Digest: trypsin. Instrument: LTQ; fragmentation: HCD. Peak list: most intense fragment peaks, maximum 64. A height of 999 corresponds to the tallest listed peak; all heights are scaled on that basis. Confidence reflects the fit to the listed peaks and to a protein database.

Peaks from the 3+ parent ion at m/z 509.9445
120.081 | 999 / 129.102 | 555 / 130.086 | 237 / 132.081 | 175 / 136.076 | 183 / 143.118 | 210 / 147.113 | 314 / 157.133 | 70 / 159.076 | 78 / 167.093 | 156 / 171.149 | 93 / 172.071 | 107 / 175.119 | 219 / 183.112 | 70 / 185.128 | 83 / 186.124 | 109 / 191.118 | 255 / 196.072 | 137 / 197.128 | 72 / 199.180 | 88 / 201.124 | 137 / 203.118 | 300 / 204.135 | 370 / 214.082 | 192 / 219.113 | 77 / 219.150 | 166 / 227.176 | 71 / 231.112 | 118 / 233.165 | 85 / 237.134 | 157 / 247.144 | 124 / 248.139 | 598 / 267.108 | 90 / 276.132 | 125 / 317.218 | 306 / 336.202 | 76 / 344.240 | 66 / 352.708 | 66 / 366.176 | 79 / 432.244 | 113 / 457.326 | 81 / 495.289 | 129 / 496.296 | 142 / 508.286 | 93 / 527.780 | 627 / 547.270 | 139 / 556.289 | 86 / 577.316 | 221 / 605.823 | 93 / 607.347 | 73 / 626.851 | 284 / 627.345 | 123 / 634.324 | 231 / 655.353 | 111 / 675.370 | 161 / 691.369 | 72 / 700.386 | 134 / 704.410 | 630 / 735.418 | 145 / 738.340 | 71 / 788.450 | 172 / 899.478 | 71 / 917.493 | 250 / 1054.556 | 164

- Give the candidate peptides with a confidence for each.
  (cam)-AFVVHELKDDLGK
Est. probability: 0.85
Also possible: another sequence or form 0.15

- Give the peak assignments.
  {"F immonium": 120.081, "y1-H2O": 129.102, "y1-NH3": 130.086, "y1": 147.113, "y2-H2O": 186.124, "y2": 204.135, "internal FV-CO": 219.150, "internal VH": 237.134, "internal FV": 247.144, "a2": 248.139, "internal HE": 267.108, "b2": 276.132, "y3": 317.218, "internal VVH": 336.202, "internal VHE": 366.176, "y4": 432.244, "internal HELK": 508.286, "y9 2+": 527.780, "y5": 547.270, "y10 2+": 577.316, "y11 2+": 626.851, "y6": 675.370, "b12 2+": 691.369, "y12 2+": 700.386, "y7": 788.450, "y8-H2O": 899.478, "y8": 917.493, "y9": 1054.556}

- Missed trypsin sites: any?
  Yes, 1; the enzyme did not cut after K8.

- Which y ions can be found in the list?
  y1, y2, y3, y4, y5, y6, y7, y8, y9, y10, y11 and y12.